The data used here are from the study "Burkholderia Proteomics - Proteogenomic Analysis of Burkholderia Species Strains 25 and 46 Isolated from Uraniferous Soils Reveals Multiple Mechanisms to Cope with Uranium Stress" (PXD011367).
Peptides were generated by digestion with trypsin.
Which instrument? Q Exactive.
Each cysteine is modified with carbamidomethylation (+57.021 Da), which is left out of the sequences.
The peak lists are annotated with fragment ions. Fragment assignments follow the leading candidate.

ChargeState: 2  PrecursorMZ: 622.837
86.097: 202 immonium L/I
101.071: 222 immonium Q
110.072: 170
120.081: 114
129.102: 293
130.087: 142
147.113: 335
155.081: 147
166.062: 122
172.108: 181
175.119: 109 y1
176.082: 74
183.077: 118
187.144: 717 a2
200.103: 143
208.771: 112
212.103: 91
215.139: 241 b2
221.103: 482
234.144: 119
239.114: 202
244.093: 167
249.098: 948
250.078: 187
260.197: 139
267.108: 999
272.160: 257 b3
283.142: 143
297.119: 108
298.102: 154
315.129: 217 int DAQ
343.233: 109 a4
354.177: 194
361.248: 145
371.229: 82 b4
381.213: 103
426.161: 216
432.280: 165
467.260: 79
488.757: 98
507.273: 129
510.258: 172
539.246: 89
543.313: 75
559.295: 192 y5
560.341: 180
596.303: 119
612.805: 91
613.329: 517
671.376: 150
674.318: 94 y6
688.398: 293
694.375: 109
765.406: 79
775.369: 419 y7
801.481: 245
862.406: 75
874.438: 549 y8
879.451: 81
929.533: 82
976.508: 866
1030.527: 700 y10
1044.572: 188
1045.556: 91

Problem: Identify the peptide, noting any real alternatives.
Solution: {"TIGVVTDAQGQR": 0.98}
Apparently also in the isolation window: EHPNAAIEFSK (2+), giving 147.113 = y1; 234.144 = y2; 267.108 = b2; 381.213 = y3; 510.258 = y4; 694.375 = y6; 862.406 = b8; 879.451 = y8; 976.508 = y9